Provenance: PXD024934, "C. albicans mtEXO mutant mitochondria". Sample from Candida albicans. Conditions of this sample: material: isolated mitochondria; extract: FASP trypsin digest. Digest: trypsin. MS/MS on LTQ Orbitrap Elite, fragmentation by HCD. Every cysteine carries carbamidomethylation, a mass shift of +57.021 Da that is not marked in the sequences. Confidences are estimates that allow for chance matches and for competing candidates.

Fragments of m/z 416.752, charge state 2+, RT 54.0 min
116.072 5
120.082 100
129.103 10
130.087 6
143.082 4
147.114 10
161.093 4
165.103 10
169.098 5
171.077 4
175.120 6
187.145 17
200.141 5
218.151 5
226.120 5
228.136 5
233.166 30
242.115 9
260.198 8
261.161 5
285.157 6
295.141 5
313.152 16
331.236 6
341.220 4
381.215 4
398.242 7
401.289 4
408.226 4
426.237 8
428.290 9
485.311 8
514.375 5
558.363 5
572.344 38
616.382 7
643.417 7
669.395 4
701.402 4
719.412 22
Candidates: {"IFSGPALK": 0.99}
Share of listed intensity explained: 69%
Measured neutral mass: 831.489 Da
Identified fragments:
  120.082 immonium F
  129.103 y1-H2O+
  130.087 y1-NH3+
  147.114 y1+
  169.098 internal PA
  226.120 internal GPA
  233.166 a2+
  242.115 internal SGP
  260.198 y2+
  261.161 b2+
  313.152 internal SGPA
  331.236 y3+
  428.290 y4+
  485.311 y5+
  572.344 y6+
  701.402 y7-H2O+
  719.412 y7+